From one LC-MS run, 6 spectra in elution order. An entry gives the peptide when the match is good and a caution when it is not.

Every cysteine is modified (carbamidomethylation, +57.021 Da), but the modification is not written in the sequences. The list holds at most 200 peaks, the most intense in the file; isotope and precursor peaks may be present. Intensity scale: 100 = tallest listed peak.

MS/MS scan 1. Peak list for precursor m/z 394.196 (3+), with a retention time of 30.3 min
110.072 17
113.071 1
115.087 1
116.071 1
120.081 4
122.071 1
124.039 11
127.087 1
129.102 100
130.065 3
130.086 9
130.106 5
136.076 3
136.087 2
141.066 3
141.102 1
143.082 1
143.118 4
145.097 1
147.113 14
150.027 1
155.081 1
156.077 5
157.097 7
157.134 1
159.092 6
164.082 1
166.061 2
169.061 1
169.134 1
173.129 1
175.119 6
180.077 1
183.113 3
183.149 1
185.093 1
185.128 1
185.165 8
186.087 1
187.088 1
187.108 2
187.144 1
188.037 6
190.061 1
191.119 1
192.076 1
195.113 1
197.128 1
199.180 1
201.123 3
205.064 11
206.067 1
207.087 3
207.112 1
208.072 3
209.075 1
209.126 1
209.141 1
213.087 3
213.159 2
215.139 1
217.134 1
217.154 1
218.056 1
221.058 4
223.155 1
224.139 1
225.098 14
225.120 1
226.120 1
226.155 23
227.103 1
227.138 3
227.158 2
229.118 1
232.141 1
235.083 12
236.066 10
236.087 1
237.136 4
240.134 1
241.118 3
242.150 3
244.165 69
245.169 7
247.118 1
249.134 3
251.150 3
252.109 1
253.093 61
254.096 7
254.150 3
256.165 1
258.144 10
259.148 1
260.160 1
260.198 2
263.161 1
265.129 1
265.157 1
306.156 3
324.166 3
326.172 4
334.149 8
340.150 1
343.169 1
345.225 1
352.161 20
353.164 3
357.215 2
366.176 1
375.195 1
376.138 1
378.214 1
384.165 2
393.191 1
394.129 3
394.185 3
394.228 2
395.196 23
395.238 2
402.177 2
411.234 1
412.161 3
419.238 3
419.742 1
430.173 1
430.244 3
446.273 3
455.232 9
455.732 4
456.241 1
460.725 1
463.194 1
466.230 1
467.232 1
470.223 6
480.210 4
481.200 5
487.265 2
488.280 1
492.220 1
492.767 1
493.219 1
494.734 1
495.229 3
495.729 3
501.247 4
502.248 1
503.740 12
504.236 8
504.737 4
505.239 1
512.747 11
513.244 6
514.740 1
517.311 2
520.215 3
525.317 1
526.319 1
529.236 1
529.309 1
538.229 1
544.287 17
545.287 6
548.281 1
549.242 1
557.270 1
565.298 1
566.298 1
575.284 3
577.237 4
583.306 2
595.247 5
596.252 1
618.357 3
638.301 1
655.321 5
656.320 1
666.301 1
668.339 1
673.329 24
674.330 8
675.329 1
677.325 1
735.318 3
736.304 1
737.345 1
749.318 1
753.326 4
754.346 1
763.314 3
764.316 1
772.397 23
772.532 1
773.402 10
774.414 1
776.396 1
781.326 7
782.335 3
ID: GVN[Deamidated]HVEGGWPK, 99%
Modifications: deamidation on N3; Calculated mass: 1179.5673 Da
Annotation: imm. H (110.072) | a2 (129.102) | y1-NH3 (130.086) | a2 iso1 (130.106) | y1 (147.113) | b2 (157.097) | imm. W (159.092) | internal VE-CO (201.123) | y3-NH3^2 (207.112) | internal HV-CO (209.141) | internal N[Deamidated]H-CO (225.098) | y2-H2O (226.155) | y2-NH3 (227.138) | y2-H2O iso1 (227.158) | internal VE (229.118) | internal HV (237.136) | y2 (244.165) | y2 iso1 (245.169) | internal N[Deamidated]H (253.093) | internal N[Deamidated]H iso1 (254.096) | internal VN[Deamidated]H (352.161) | internal VN[Deamidated]H iso1 (353.164) | internal HVE (366.176) | internal EGGW (430.173) | y3 (430.244) | y8^2 (455.232) | y8^2 iso1 (455.732) | internal N[Deamidated]HVE (481.200) | y4 (487.265) | y9-H2O^2 (503.740) | y9^2 (512.747) | y9^2 iso1 (513.244) | y5 (544.287) | y5 iso1 (545.287) | y6-H2O (655.321) | y6-H2O iso1 (656.320) | y6 (673.329) | y6 iso1 (674.330) | y6 iso2 (675.329) | y7 (772.397) | y7 iso1 (773.402)

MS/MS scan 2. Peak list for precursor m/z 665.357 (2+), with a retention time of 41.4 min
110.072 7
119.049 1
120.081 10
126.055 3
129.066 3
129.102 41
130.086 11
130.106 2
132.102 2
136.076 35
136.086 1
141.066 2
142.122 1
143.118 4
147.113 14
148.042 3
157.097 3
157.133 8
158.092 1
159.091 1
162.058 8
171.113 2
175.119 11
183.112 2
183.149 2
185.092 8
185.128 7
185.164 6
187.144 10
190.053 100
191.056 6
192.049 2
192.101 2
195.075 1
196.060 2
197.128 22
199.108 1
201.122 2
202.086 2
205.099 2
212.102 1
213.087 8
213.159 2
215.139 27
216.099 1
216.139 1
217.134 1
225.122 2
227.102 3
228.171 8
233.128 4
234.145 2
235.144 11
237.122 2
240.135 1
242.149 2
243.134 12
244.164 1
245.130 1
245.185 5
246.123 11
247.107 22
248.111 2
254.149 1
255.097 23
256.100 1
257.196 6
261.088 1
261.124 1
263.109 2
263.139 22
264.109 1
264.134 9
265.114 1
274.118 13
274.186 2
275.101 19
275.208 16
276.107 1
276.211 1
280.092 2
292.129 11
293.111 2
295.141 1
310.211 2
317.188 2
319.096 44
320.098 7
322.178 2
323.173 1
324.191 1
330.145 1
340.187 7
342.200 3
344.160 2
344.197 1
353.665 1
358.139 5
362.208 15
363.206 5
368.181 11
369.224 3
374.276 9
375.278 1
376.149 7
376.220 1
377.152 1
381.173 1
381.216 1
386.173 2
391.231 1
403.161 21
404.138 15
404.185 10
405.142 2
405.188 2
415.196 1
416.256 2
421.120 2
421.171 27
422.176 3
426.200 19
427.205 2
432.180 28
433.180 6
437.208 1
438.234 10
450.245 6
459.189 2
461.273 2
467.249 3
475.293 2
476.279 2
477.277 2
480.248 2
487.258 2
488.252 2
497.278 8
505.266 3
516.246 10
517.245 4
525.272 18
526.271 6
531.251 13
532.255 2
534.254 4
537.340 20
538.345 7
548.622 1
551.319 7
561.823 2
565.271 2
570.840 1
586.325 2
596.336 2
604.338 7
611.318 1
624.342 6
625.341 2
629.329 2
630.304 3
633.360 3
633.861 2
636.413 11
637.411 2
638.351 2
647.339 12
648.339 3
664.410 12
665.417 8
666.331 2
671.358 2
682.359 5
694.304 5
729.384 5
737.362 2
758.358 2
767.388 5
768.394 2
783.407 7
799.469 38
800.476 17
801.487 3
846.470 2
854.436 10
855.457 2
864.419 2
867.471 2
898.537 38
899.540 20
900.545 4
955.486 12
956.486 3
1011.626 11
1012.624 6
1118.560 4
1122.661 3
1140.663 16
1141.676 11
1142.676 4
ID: [Acetyl]-M[Oxidation]EIVYVYVKK, 99%
Modifications: acetylation on the N-terminus and oxidation on M1; Calculated mass: 1328.7050 Da
Annotation: y1-H2O (129.102) | y1-NH3 (130.086) | y1-H2O iso1 (130.106) | imm. Y (136.076) | y1 (147.113) | a1 (162.058) | b1 (190.053) | b1 iso1 (191.056) | b2-CH4SO (255.097) | b2-CH4SO iso1 (256.100) | y2-H2O (257.196) | y2 (275.208) | y2 iso1 (276.211) | b2 (319.096) | b2 iso1 (320.098) | internal EIV-H2O (324.191) | internal EIV (342.200) | internal VYV (362.208) | b3-CH4SO (368.181) | y3 (374.276) | y3 iso1 (375.278) | internal IVY (376.220) | internal YVK (391.231) | a3 (404.185) | a3 iso1 (405.188) | internal YVY (426.200) | internal YVY iso1 (427.205) | b3 (432.180) | b3 iso1 (433.180) | b4-CH4SO (467.249) | internal IVYV (475.293) | internal EIVY (505.266) | internal VYVY (525.272) | internal VYVY iso1 (526.271) | b4 (531.251) | b4 iso1 (532.255) | y4 (537.340) | y4 iso1 (538.345) | y9^2 (570.840) | precursor-CH4SO^2 (633.360) | precursor-CH4SO^2 iso1 (633.861) | y5 (636.413) | y5 iso1 (637.411) | b5 (694.304) | b6-CH4SO (729.384) | y6 (799.469) | y6 iso1 (800.476) | y7 (898.537) | y7 iso1 (899.540) | y7 iso2 (900.545) | y8 (1011.626) | y8 iso1 (1012.624) | y9-H2O (1122.661) | y9 (1140.663) | y9 iso1 (1141.676) | y9 iso2 (1142.676)

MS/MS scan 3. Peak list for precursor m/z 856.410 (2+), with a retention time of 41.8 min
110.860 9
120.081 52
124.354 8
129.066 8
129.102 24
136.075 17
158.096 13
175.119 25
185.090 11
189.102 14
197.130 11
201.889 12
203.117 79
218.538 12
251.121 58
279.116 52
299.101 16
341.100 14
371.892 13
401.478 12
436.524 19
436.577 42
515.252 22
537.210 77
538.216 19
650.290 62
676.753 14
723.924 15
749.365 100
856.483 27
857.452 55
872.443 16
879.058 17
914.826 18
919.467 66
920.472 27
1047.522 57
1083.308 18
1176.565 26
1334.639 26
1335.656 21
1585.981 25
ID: FMVGTEQGIVISCN[Deamidated]R, 99%
Modifications: deamidation on N14; Calculated mass: 1710.8069 Da
Annotation: imm. F (120.081) | y1 (175.119) | a2 (251.121) | b2 (279.116) | y4 (537.210) | y4 iso1 (538.216) | y5 (650.290) | y6 (749.365) | y8 (919.467) | y8 iso1 (920.472) | y9 (1047.522) | y10 (1176.565) | y12 (1334.639)

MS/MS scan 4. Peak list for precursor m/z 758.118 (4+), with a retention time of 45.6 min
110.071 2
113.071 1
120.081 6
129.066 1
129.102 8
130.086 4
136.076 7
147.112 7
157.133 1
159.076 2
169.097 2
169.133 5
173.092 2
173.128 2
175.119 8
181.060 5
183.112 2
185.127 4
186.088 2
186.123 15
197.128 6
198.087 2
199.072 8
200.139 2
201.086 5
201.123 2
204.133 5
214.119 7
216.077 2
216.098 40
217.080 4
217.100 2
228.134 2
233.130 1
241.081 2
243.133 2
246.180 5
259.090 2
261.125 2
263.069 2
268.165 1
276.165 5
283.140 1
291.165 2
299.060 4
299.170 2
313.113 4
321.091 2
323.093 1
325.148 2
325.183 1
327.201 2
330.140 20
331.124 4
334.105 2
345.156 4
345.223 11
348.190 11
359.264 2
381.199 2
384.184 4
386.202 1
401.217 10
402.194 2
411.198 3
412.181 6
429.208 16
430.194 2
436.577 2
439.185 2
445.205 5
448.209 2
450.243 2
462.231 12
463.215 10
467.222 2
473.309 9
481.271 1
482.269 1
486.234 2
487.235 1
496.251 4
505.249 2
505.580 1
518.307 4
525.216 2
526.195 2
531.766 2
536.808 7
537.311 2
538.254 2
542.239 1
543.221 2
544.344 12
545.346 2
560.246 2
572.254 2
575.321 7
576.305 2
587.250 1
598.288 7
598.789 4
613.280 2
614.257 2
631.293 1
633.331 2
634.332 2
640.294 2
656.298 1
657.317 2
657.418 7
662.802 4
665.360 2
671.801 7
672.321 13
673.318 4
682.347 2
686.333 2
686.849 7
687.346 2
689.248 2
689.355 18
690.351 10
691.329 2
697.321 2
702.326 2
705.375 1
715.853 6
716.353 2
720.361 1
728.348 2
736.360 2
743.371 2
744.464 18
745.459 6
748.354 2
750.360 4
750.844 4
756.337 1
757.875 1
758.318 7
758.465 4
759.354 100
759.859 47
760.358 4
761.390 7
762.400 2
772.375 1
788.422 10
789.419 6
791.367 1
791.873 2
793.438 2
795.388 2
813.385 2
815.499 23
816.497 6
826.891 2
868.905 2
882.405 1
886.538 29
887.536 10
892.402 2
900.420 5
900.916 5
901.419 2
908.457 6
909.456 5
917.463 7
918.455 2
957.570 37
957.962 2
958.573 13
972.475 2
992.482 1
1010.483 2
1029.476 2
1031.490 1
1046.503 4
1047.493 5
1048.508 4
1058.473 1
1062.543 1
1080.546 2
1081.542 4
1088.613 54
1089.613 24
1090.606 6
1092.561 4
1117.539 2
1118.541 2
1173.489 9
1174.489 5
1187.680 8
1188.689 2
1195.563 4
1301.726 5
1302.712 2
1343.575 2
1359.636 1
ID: PVAHIDQFTADM[Oxidation]LGSAELAEEVNLNGSGK, 99%
Modifications: oxidation on M12; Calculated mass: 3028.4448 Da
Annotation: imm. H (110.071) | imm. F (120.081) | y1-H2O (129.102) | y1-NH3 (130.086) | y1 (147.112) | a2 (169.133) | y2-H2O (186.123) | b2 (197.128) | internal GSA-H2O (198.087) | y2 (204.133) | internal GSA (216.098) | internal GSA iso1 (217.100) | b3 (268.165) | y3 (291.165) | internal VNL (327.201) | internal ADM[Oxidation] (334.105) | y4 (348.190) | b7^2 (381.199) | y8-NH3^2 (386.202) | y5-NH3 (445.205) | y5 (462.231) | b9-H2O^2 (496.251) | b9^2 (505.249) | b5 (518.307) | b10-H2O^2 (531.766) | y6 (575.321) | b11^2 (598.288) | b11^2 iso1 (598.789) | b6 (633.331) | b6 iso1 (634.332) | b12-H2O^2 (662.802) | b12^2 (671.801) | y7-NH3 (672.321) | y7-NH3 iso1 (673.318) | y7 (689.355) | y26^4 (691.329) | y14^2 (715.853) | y14^2 iso1 (716.353) | b13^2 (728.348) | b7-H2O (743.371) | b14-NH3^2 (748.354) | y15-H2O^2 (750.360) | b7 (761.390) | b7 iso1 (762.400) | y8 (788.422) | y8 iso1 (789.419) | b15-H2O^2 (791.367) | b15-H2O^2 iso1 (791.873) | b16-H2O^2 (826.891) | b17^2 (900.420) | b17^2 iso1 (900.916) | b17^2 iso2 (901.419) | b8 (908.457) | b8 iso1 (909.456) | y9 (917.463) | b19^2 (992.482) | precursor^3 (1010.483) | y10-NH3 (1029.476) | y10 (1046.503) | b10-H2O (1062.543) | b10 (1080.546) | y11 (1117.539) | y11 iso1 (1118.541) | b11 (1195.563)

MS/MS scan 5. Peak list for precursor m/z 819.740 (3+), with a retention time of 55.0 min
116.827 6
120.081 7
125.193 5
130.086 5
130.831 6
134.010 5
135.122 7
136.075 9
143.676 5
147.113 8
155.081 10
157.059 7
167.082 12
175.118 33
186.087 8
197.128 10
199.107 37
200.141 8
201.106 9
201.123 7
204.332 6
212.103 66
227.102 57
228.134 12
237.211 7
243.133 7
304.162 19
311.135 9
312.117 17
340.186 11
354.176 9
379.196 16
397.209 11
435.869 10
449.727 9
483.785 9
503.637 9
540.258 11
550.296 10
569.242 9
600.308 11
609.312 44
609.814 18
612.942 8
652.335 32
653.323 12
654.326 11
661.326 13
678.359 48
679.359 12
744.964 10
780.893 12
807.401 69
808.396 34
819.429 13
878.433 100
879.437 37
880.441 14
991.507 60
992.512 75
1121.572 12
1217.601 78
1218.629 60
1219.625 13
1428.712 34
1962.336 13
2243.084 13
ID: QAELNIDIMPNPELAEQFVER at M+1, 65%; QAELN[Deamidated]IDIMPNPELAEQFVER, 20%
Annotation (top candidate): imm. F (120.081) | y1 (175.118) | internal PE-CO (199.107) | internal LN-CO (200.141) | internal PN (212.103) | internal PE (227.102) | internal LN (228.134) | internal EL (243.133) | y2 (304.162) | b3-H2O (311.135) | b3-NH3 (312.117) | internal PEL (340.186) | y4 (550.296) | y10-H2O^2 (600.308) | y10^2 (609.312) | y10^2 iso1 (609.814) | b6-NH3 (652.335) | y5-NH3 (661.326) | y5 (678.359) | y5 iso1 (679.359) | y6 (807.401) | y7 (878.433) | y7 iso1 (879.437) | y7 iso2 (880.441) | y8 (991.507) | y8 iso1 (992.512) | y10 (1217.601) | y12 (1428.712)

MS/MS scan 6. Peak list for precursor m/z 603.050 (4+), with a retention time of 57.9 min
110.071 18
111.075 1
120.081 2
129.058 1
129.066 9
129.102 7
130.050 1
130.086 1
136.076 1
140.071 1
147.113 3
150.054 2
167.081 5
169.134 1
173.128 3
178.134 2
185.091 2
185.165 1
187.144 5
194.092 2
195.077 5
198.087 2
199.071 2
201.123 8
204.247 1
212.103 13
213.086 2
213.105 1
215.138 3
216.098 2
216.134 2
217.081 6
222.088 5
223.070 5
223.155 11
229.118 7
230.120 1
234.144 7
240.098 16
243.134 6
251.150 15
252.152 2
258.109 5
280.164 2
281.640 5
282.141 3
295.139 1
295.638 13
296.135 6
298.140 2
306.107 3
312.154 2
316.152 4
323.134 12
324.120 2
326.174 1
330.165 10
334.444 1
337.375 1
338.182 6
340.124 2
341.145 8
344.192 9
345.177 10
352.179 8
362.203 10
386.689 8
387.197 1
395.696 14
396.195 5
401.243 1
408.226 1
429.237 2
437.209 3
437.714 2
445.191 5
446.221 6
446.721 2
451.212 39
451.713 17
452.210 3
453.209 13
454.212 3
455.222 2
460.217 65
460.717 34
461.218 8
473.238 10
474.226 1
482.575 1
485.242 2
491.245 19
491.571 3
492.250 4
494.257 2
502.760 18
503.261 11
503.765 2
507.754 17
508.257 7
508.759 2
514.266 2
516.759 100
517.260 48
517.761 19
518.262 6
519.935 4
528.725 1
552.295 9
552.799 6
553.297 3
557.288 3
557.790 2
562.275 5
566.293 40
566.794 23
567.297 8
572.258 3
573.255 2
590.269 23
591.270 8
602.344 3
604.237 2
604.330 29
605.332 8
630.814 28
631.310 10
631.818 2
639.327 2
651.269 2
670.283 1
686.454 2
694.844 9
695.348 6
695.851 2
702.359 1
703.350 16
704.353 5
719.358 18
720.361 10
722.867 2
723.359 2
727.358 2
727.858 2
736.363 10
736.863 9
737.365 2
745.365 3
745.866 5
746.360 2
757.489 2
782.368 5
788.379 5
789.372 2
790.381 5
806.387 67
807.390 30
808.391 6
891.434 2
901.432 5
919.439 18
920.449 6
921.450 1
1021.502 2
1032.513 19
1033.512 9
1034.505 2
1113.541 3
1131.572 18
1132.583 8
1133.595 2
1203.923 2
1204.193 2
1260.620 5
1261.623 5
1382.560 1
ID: HLSDHLSELVEQTLSDLEQSK at M+1, 85%; HLSDHLSELVEQ[Deamidated]TLSDLEQSK, 5%
Modifications: none; Calculated mass: 2407.1867 Da
Annotation (top candidate): imm. H (110.071) | imm. H iso1 (111.075) | y1-H2O (129.102) | y1-NH3 (130.086) | y1 (147.113) | internal LS-CO (173.128) | internal TL-CO (187.144) | internal QS-H2O (198.087) | internal SE-H2O (199.071) | internal LS (201.123) | internal TL (215.138) | internal QS (216.098) | y2-H2O (216.134) | internal SE (217.081) | a2 (223.155) | internal VE (229.118) | internal VE iso1 (230.120) | y2 (234.144) | internal EQ-H2O (240.098) | internal EL (243.134) | b2 (251.150) | b2 iso1 (252.152) | internal EQ (258.109) | b5^2 (295.638) | internal LSD-H2O (298.140) | internal LSE-H2O (312.154) | internal LSD (316.152) | internal LSE (330.165) | b3 (338.182) | internal SDH (340.124) | y3-H2O (344.192) | y3-NH3 (345.177) | b6^2 (352.179) | y3 (362.203) | b7-H2O^2 (386.689) | b7^2 (395.696) | b7^2 iso1 (396.195) | internal SELV (429.237) | internal SDLE (445.191) | b8-H2O^2 (451.212) | b8-H2O^2 iso1 (451.713) | b8-H2O^2 iso2 (452.210) | b4 (453.209) | b4 iso1 (454.212) | b8^2 (460.217) | b8^2 iso1 (460.717) | b8^2 iso2 (461.218) | y4-H2O (473.238) | y4 (491.245) | y4 iso1 (492.250) | b9-H2O^2 (507.754) | b9-H2O^2 iso1 (508.257) | b9-H2O^2 iso2 (508.759) | b9^2 (516.759) | b9^2 iso1 (517.260) | b9^2 iso2 (517.761) | b9^2 iso3 (518.262) | b10-H2O^2 (557.288) | b10-H2O^2 iso1 (557.790) | a5 (562.275) | b10^2 (566.293) | b10^2 iso1 (566.794) | b10^2 iso2 (567.297) | b5-H2O (572.258) | b5 (590.269) | b5 iso1 (591.270) | b11^2 (630.814) | b11^2 iso1 (631.310) | b12^2 (694.844) | b12^2 iso1 (695.348) | b12^2 iso2 (695.851) | b6 (703.350) | b6 iso1 (704.353) | y6 (719.358) | y6 iso1 (720.361) | b13-H2O^2 (736.363) | b13-H2O^2 iso1 (736.863) | b13-H2O^2 iso2 (737.365) | b13^2 (745.365) | b13^2 iso1 (745.866) | y7-H2O (788.379) | b7 (790.381) | y7 (806.387) | y7 iso1 (807.390) | y7 iso2 (808.391) | b9 (1032.513) | b9 iso1 (1033.512) | b10 (1131.572) | b10 iso1 (1132.583) | b10 iso2 (1133.595) | b11 (1260.620) | b11 iso1 (1261.623)

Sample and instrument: Taxonomy: Homo sapiens. Digestion of the proteins employed trypsin. Spectra were acquired by HCD fragmentation.